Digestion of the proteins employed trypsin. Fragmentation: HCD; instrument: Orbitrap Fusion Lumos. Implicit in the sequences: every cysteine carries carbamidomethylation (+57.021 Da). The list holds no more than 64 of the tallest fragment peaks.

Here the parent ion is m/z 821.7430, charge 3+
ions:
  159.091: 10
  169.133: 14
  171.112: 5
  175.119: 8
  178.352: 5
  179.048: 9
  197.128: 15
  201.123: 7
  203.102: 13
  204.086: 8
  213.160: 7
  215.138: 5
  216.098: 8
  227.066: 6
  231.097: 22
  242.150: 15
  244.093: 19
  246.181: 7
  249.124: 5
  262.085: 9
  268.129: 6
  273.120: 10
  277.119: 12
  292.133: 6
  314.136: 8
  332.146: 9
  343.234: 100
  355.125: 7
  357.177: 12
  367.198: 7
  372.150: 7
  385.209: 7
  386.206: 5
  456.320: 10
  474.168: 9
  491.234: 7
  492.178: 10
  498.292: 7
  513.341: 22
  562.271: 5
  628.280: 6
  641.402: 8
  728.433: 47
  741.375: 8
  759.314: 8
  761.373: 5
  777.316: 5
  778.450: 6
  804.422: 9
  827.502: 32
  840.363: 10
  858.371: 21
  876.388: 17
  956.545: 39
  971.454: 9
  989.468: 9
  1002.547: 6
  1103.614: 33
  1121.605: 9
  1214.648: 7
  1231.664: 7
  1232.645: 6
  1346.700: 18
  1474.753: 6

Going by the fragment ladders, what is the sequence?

The precursor is at m/z 821.7430, its charge is 3+, and its neutral mass is 2462.207 Da.

y series, reading in from the C-terminus, initial value water plus a proton (19.018):
y2 246.181: +227.163 = possibly K + V
y3 343.234: +97.053 = P
y4 456.320: +113.086 = L/I
y5 513.341: +57.021 = G
y6 641.402: +128.061 = Q
y7 728.433: +87.031 = S
y8 827.502: +99.069 = V
y9 956.545: +129.043 = E
y10 1103.614: +147.069 = F
y11 1231.664: +128.050 = Q
y12 1346.700: +115.036 = D
y13 1474.753: +128.053 = Q
Last y -> MH+ (whole peptide): 988.46 = a gap (residues unknown)

b ions read from the N-terminal end; the starting point is a proton (1.007):
b2 231.097: +230.090 = possibly E + T, or M + V
b3 332.146: +101.049 = T
b4 492.178: +160.032 = C(+57.02)
b ion 777.316: +285.138 = possibly E + R, or V + W
b ion 876.388: +99.072 = V
b ion 989.468: +113.080 = L/I

What the steps support is [230.090 Da]TC[285.138 Da]VLQDQFEVSQGLP[227.163 Da]; they leave the rest open. Read L as L or I.

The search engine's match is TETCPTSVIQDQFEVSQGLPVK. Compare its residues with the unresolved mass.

TE accounts for the 230.090 gap (calc. 230.090).
PTS accounts for the 285.138 gap (calc. 285.132).
VK accounts for the 227.163 gap (calc. 227.163).
The whole peptide comes to 2462.200 Da, against 2462.207 measured.

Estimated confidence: 0.99
Interpreted peaks: 169.133 -> PV-28 internal, 171.112 -> GL internal, 197.128 -> PV internal, 203.102 -> a_2, 213.160 -> VI internal, 216.098 -> SQ internal, 231.097 -> b_2, 242.150 -> IQ internal, 244.093 -> QD internal, 246.181 -> y_2, 249.124 -> FE-28 internal, 262.085 -> TC internal, 273.120 -> SQG internal, 277.119 -> FE internal, 314.136 -> b_3-18, 332.146 -> b_3, 343.234 -> y_3, 357.177 -> IQD internal, 372.150 -> QDQ internal, 385.209 -> PTSV internal, 386.206 -> SQGL internal, 456.320 -> y_4, 474.168 -> b_4-18, 492.178 -> b_4, 498.292 -> PTSVI internal, 513.341 -> y_5, 641.402 -> y_6, 728.433 -> y_7, 777.316 -> b_7, 827.502 -> y_8, 858.371 -> b_8-18, 876.388 -> b_8, 956.545 -> y_9, 971.454 -> b_9-18, 989.468 -> b_9, 1103.614 -> y_10, 1214.648 -> y_11-17, 1231.664 -> y_11, 1346.700 -> y_12, 1474.753 -> y_13